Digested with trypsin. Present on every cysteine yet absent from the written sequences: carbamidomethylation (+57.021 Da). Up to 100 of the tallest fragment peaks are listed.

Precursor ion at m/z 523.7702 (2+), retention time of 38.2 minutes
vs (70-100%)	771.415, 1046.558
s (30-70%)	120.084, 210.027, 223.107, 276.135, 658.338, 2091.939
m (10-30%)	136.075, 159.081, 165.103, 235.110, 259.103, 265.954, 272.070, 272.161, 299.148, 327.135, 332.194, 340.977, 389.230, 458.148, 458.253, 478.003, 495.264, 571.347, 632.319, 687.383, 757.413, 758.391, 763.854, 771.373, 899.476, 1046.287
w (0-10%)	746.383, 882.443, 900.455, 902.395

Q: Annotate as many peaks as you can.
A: 332.194 (y3), 495.264 (y4), 771.415 (y6), 899.476 (y7), 276.135 (b2), 882.443 (y7-NH3), 120.084 (immonium F), 136.075 (immonium Y)

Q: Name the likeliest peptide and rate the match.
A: FQIYYANK
Probability correct: 95%